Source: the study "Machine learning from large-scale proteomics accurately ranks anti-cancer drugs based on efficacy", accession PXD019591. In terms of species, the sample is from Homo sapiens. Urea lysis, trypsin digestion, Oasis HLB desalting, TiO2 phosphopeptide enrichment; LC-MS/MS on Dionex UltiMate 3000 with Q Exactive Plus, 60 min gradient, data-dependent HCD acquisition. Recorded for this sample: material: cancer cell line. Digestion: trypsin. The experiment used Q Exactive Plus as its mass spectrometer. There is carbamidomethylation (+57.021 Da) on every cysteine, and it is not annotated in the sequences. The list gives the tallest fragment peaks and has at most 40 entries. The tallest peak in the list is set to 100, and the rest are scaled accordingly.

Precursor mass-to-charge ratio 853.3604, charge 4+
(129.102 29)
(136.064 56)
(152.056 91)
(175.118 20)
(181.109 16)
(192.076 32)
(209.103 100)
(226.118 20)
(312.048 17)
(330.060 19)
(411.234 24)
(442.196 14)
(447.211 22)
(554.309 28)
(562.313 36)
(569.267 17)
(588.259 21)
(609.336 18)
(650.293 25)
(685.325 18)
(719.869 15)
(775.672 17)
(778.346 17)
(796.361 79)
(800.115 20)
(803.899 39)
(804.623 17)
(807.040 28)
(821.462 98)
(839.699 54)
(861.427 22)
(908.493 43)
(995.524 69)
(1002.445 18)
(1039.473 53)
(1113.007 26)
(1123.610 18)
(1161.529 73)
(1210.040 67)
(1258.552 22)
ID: AHSEKDQPPFGDS(ph)DDS(ph)VEADKSSPGIHLER - very likely
Mods: phosphorylation on S13 and phosphorylation on S16; Mass error: -0.4 ppm; Bonds covered: 11 of 29; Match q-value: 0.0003; Precursor neutral mass: 3409.412 Da
Fragment ions:
- 209.10: b(2)
- 821.46: y(7)
- 796.36: b(7)
- 995.52: y(9)
- 908.49: y(8)
- 803.90: y(15)-H3PO4^2
- 562.31: y(10)^2
- 554.31: y(4)
- 650.29: b(6)-H2O
- 411.23: y(7)^2
- 861.43: y(16)-H3PO4^2
- 447.21: b(8)^2
- 226.12: QP internal
- 175.12: y(1)
- 1002.45: y(18)-H3PO4^2
- 1123.61: y(10)
- 569.27: b(10)^2
- 778.35: b(7)-H2O
- 181.11: a(2)
- 719.87: y(13)^2